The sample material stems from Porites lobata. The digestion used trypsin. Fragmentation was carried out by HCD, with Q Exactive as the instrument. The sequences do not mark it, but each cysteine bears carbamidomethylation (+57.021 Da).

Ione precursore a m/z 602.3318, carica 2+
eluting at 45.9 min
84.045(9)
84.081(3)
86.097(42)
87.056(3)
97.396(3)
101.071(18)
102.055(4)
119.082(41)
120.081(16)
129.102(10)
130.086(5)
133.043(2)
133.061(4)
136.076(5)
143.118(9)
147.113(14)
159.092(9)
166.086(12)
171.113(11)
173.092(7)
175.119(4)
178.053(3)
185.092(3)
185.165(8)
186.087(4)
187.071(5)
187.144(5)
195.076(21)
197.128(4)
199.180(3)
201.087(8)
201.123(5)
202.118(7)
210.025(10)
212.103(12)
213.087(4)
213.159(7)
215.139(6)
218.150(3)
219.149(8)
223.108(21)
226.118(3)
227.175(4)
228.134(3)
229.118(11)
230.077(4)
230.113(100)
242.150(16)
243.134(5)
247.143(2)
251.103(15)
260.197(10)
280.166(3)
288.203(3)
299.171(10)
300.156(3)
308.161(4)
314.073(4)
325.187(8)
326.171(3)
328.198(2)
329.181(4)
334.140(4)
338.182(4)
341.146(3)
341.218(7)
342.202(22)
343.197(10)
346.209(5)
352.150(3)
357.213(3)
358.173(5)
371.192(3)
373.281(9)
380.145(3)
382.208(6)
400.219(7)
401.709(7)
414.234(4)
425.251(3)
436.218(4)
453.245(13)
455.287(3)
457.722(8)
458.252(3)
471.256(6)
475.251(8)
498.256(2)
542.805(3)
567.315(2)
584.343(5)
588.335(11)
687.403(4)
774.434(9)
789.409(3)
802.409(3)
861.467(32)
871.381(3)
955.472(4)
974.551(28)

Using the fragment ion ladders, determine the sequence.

From precursor m/z 602.3318 and charge 2+, the neutral mass comes to 1202.649 Da.

y ladder, read from the C-terminal end, beginning with water plus a proton (19.018):
y1 147.113: +128.095 = K
y2 218.150: +71.037 = A
y3 346.209: +128.059 = Q
y4 475.251: +129.042 = E
y5 588.335: +113.084 = L/I
y6 687.403: +99.068 = V
y7 774.434: +87.031 = S
y8 861.467: +87.033 = S
y9 974.551: +113.084 = L/I
Gap between the last y ion and the whole peptide (MH+): 229.11 = a gap (could be Q + T, in either order)

b series, N-terminal end first, starting from the mass of a proton (1.007):
b2 230.113: +229.106 = a gap (could be Q + T, in either order)
b3 343.197: +113.084 = L/I

Putting the steps together: (229.106 Da)LSSVLEQAK. This is not a full sequence. L is written for L/I.

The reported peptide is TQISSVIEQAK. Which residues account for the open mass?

TQ accounts for the 229.106 gap (calc. 229.106).
The peptide's calculated mass is 1202.651 Da.

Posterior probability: 99%
Fragment assignments: y1 = 147.113, y2 = 218.150, y3 = 346.209, y4 = 475.251, y5 = 588.335, y6 = 687.403, y7 = 774.434, y8 = 861.467, y9 = 974.551, b2 = 230.113, b3 = 343.197, y1-18 = 129.102, y1-17 = 130.086, y2-17 = 201.123, y3-18 = 328.198, y3-17 = 329.181, y10-18^2 = 542.805, b2-18 = 212.103, b2-17 = 213.087, b3-18 = 325.187, b3-17 = 326.171, a2 = 202.118, int(VIE) = 342.202, int(IEQ) = 371.192, immonium E-18 = 84.045, immonium K-17 = 84.081, immonium L/I = 86.097, immonium Q = 101.071, immonium E = 102.055